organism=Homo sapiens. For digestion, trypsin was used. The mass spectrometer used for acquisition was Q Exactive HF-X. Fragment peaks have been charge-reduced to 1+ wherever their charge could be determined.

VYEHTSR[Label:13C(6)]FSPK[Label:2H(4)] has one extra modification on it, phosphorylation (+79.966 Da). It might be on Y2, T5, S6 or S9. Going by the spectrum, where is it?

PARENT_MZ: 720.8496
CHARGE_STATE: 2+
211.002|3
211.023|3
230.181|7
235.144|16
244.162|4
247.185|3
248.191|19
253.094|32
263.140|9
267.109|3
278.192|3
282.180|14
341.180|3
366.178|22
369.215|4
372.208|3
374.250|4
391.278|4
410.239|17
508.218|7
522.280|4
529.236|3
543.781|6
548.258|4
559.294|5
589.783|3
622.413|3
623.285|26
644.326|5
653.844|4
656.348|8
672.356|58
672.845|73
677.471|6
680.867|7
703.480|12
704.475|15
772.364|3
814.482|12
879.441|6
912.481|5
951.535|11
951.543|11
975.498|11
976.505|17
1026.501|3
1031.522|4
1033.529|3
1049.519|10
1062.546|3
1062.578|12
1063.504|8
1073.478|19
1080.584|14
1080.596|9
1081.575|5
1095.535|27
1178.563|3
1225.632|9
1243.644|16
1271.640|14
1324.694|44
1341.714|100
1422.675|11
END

Result: site S9, VYEHTSR[Label:13C(6)]FS[Phospho]PK[Label:2H(4)]. The evidence from b7 at 879.441 and b8 at 1026.501 fits S9 and not S6. Checked against b7 at 879.441 and b8 at 1026.501: S9 fits, no fit for T5. b2 at 263.140, b7 at 879.441 and y8 at 1049.519 can be explained by S9 but not by Y2.

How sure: 98%
Interpreted peaks: 230.18 y2-H2O, 235.14 a2, 248.19 y2, 263.14 b2, 529.24 b4, 589.78 y9²⁺, 814.48 y7-H3PO4, 879.44 b7, 951.54 y8-H3PO4, 1026.50 b8, 1031.52 y8-H2O, 1049.52 y8, 1080.58 y9-H3PO4, 1095.54 b9-H3PO4, 1178.56 y9, 1243.64 y10-H3PO4